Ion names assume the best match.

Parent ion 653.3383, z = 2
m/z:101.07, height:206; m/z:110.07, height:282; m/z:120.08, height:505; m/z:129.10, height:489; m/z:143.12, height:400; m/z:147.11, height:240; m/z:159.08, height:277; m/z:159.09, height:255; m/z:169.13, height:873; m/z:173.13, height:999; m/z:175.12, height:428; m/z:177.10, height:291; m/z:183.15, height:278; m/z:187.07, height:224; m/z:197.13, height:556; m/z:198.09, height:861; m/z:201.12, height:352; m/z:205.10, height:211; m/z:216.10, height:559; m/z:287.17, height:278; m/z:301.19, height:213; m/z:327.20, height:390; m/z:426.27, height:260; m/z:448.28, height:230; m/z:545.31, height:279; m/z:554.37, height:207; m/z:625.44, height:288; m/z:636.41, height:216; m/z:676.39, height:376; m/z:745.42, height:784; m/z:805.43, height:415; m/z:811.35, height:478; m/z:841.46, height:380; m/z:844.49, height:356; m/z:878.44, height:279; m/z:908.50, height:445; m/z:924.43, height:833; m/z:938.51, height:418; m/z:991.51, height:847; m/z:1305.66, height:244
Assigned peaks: y1 at 147.11 | y4 at 448.28 | y6 at 676.39 | y7 at 805.43 | y8 at 991.51 | b3 at 216.10 | y1-H2O at 129.10 | b3-H2O at 198.09 | W immonium at 159.09
Potential peptides: {"GSAVWEVETVTK": "almost certain, 99%"}
Molecular formula: C58H92N14O20 | Cleavages seen: 6 of 11 | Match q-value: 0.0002 | Protein match: Peptidase propeptide and YPEB domain protein (SRIMR7_12420, A0ABY3Z075) | Residues: 175-186 | Precursor neutral mass: 1304.662 Da | Order not fixed by the main ion series: G1-A3, V7-E8, T9-T11

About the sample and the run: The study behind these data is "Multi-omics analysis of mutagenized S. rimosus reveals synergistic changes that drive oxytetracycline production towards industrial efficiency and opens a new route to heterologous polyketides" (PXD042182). The analysed material came from Streptomyces rimosus subsp. rimosus. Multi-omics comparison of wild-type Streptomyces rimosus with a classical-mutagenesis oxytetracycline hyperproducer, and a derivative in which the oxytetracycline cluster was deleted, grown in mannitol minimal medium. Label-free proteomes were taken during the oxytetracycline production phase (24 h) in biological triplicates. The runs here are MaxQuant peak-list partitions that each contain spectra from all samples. Conditions of this sample: material: cells. The proteins underwent trypsin digestion. The mass spectrometer used for acquisition was Q Exactive HF. Charge deconvolution was applied to those fragments whose charge was readable.